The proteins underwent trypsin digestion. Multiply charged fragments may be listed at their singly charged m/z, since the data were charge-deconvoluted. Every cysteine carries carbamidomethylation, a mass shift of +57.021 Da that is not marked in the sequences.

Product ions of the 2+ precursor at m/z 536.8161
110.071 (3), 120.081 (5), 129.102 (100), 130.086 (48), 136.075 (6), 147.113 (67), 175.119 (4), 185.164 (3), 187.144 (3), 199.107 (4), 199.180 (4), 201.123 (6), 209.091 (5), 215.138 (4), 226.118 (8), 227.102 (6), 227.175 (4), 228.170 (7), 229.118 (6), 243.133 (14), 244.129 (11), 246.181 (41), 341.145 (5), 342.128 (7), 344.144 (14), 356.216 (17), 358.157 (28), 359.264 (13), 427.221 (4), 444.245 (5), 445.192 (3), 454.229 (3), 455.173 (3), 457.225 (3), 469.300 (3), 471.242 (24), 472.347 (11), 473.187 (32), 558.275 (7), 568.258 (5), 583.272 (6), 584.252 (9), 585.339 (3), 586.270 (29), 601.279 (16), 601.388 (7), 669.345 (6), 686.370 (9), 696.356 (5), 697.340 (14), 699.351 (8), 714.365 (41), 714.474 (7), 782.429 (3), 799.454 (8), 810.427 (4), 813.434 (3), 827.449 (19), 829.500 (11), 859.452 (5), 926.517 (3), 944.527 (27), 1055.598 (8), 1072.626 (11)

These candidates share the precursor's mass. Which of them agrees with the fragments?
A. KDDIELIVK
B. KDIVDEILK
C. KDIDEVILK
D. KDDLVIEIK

Answer A: KDDIELIVK.

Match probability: 0.99
Marked peaks: y1-H2O at 129.102, y1-NH3 at 130.086, y1 at 147.113, int LI-CO at 199.180, int DI-CO at 201.123, int IE-CO at 215.138, b2-H2O at 226.118, b2-NH3 at 227.102, int LI at 227.175, y2-H2O at 228.170, int DI at 229.118, int IE at 243.133, b2 at 244.129, y2 at 246.181, b3-H2O at 341.145, b3-NH3 at 342.128, int DDI at 344.144, int IEL at 356.216, int DIE at 358.157, y3 at 359.264, b4-H2O at 454.229, int IELI at 469.300, int DIEL at 471.242, y4 at 472.347, int DDIE at 473.187, b5-H2O at 583.272, b5-NH3 at 584.252, b5 at 601.279, y5 at 601.388, a6 at 686.370, b6-H2O at 696.356, b6-NH3 at 697.340, b6 at 714.365, y6 at 714.474, a7 at 799.454, b7-NH3 at 810.427, b7 at 827.449, y7 at 829.500, b8 at 926.517, y8 at 944.527, p at 1072.626